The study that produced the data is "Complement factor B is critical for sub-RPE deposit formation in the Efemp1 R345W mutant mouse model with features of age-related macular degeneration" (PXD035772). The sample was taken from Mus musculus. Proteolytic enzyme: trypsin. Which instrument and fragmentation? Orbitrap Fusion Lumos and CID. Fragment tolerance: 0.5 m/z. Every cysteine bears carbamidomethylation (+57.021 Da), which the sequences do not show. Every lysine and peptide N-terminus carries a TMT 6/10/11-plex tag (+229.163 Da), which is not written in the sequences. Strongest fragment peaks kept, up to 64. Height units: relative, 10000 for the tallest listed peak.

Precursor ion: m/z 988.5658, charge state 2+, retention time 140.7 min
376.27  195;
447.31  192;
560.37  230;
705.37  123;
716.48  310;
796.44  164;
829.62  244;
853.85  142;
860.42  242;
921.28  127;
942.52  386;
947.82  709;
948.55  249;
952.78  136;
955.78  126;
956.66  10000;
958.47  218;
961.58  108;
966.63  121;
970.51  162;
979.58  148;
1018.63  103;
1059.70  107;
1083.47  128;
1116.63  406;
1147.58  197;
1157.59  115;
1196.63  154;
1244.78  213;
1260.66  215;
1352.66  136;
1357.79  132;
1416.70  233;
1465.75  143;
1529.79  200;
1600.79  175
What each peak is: 1116.63: y_9 | 716.48: y_5 | 829.62: y_6 | 860.42: b_5 | 1416.70: b_11 | 560.37: y_3 | 958.47: y_7 | 1260.66: b_9 | 1244.78: y_10 | 1529.79: b_12 | 1147.58: b_8 | 376.27: y_1 | 447.31: y_2
Possible identities: {"QNM(ox)LQGTEIGVLAK": "confident"}
Precursor error: -0.4 ppm
Backbone bonds with an ion: 8 of 13
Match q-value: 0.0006
Protein match: GTP:AMP phosphotransferase AK3, mitochondrial (Ak3, Q9WTP7)
Species: Mus musculus
Neutral mass: 1975.117 Da
Residues whose order the peaks leave open: Q1-L4, G6-T7, G10-V11